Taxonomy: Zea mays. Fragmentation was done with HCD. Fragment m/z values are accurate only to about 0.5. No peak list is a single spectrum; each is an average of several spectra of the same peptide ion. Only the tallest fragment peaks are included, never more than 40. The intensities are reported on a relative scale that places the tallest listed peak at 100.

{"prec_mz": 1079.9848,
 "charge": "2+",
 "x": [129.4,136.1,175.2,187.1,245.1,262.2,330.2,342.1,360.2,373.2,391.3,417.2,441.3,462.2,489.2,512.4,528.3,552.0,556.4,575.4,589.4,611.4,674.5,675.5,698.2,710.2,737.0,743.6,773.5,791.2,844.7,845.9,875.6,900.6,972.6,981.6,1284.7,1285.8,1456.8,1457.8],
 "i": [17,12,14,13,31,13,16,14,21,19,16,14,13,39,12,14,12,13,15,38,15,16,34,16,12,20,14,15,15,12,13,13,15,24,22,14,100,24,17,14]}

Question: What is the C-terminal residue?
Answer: Lysine (K)

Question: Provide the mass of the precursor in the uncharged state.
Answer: 2157.955 Da, which is the difference m/z − 1.00728 multiplied by 2.

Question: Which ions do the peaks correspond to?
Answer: 262.2 is y2 +DK | 391.3 is y3 +E | 462.2 is y4 +A | 575.4 is y5 +L | 674.5 is y6 +V | 773.5 is y7 +V | 844.7 is y8 +A | 1284.7 is y12 | 1456.8 is y14 +GD | 330.2 is b3 +DVD | 875.6 is b8 | 245.1 is y2-NH3 | 373.2 is y3-H2O | 441.3 is b4-H2O | 556.4 is b5-H2O | 187.1 is a2 | 972.6 is y9 or b9 | 675.5 is y6 isotope | 1285.8 is y12 isotope | 1457.8 is y14 isotope

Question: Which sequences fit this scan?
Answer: DVDEDEGDPSQQAVVLAEDK
Certainty: 99%

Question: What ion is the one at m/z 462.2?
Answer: The peak at m/z 462.2 comes from y4, that is, the last 4 residues (AEDK), charge 1+.

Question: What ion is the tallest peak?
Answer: The m/z 1284.7 peak is y12, meaning the last 12 residues (PSQQAVVLAEDK), charge 1+.

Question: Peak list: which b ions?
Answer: b3 and b8.

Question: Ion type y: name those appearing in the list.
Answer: y2, y3, y4, y5, y6, y7, y8, y12 and y14.